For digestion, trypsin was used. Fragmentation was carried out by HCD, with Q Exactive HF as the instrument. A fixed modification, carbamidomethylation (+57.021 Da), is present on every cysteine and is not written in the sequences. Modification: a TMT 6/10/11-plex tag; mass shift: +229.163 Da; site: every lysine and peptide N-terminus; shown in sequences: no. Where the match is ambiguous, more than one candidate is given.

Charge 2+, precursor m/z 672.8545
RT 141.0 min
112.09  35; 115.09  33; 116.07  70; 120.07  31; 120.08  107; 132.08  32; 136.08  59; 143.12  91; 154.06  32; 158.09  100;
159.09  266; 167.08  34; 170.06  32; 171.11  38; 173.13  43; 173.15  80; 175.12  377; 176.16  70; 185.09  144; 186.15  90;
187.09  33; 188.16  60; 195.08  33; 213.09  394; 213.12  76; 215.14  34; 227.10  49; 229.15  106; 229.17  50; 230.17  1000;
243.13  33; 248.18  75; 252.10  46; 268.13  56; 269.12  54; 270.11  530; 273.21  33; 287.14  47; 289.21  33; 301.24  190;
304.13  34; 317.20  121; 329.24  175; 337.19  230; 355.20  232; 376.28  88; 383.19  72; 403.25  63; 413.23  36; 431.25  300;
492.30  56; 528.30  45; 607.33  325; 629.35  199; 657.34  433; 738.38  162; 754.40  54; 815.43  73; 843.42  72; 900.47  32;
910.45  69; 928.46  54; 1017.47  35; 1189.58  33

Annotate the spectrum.
230.17 [tag ion] | 175.12 [y1] | 607.33 [b3] | 301.24 [a1] | 329.24 [b1] | 738.38 [y6] | 120.08 [immonium F] | 158.09 [y1-NH3] | 910.45 [b6-H2O] | 136.08 [immonium Y] | 492.30 [b2] | 928.46 [b6] | 754.40 [b4] | 287.14 [y2-NH3] | 112.09 [immonium R-NH3] | 900.47 [a6]

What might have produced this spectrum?
VYDFSSLER
Assignment confidence: 0.99

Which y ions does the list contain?
y1 and y6.

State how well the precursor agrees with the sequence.
The calculated m/z is 672.8535, so the error is +1.5 ppm.

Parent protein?
Uncharacterized protein (EMIHUDRAFT_203737, R1F7H8), residues 655 to 663.